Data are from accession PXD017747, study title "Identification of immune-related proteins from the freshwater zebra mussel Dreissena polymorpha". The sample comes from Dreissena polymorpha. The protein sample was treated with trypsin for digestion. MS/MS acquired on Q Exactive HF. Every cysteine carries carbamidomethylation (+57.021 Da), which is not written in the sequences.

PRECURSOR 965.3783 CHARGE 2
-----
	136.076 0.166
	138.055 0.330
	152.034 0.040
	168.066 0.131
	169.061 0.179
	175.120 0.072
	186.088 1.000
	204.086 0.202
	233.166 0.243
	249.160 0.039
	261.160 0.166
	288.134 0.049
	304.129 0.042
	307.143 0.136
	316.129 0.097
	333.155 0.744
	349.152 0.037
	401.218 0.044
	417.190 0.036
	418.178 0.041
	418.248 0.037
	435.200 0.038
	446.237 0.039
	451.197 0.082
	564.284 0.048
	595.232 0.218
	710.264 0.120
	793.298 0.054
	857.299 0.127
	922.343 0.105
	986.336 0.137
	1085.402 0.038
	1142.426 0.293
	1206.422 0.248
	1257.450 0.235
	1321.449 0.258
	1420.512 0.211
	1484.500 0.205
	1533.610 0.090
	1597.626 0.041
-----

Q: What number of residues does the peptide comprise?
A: The peptide is 15 residues long.

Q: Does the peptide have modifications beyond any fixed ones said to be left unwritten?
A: Yes, this peptide has oxidation on M10.

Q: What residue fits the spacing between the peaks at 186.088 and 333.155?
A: Measured gap 147.067 versus residue mass 147.068: a match to phenylalanine (F).

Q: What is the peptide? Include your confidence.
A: GQFLYDGYEM[Oxidation]DCQCK
Confidence: 99%

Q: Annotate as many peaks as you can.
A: {"immonium Y": 136.076, "b2-17": 169.061, "b2": 186.088, "FL-28 internal": 233.166, "FL internal": 261.160, "y2": 307.143, "b3-17": 316.129, "b3": 333.155, "y3-18": 417.190, "y3-17": 418.178, "a4": 418.248, "y3": 435.200, "b4": 446.237, "y4": 595.232, "y5": 710.264, "y6-64": 793.298, "y6": 857.299, "y7-64": 922.343, "y7": 986.336, "y8-64": 1085.402, "y9-64": 1142.426, "y9": 1206.422, "y10-64": 1257.450, "y10": 1321.449, "y11-64": 1420.512, "y11": 1484.500, "y12": 1597.626}

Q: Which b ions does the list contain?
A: b2, b3 and b4.